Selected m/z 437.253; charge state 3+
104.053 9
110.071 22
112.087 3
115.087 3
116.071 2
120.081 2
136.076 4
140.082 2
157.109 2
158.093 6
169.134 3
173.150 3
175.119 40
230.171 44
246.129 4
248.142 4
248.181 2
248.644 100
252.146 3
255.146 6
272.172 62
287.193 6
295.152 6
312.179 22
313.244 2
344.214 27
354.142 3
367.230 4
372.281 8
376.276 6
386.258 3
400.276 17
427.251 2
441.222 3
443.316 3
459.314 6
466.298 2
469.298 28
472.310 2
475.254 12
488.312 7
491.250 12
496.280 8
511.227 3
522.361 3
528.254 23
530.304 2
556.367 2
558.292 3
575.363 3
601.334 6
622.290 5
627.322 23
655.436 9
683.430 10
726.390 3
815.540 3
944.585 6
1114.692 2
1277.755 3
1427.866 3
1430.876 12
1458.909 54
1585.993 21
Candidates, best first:
1. [TMT6plex]-GISPVVSEHR | firm
Elemental formula: C54[13C]4H97N16[15N]O17; Calculated monoisotopic mass: 1308.7353 Da; Observed mass: 1308.737 Da; Order taken from the database: S3-P4
Annotation:
110.07,imm H
112.09,imm R-NH3
157.11,y1-H2O
158.09,y1-NH3
175.12,y1
230.17,cleaved tag
287.19,b1
295.15,y2-NH3
312.18,y2
354.14,int(SEH)
372.28,a2
400.28,b2
441.22,y3
459.31,a3
469.30,b3-H2O
511.23,y4-NH3
528.25,y4
627.32,y5
655.44,a5
683.43,b5
726.39,y6

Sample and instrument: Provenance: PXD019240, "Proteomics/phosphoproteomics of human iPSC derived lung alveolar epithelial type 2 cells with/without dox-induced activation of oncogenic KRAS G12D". Organism of origin: Homo sapiens. Experimental condition: strain: iPSC line with NKX2-1 GFP and SFTPC tdTomato reporters; material: iPSC-derived alveolar epithelial type 2 cells; genotype: doxycycline-inducible KRAS G12D in AAVS1; extract: whole proteome; tmt mix: doxycycline vs vehicle. Protease for the digest: trypsin. Instrument = Q Exactive HF-X. Fragment m/z values are singly charged equivalents where a charge could be assigned, and as recorded otherwise.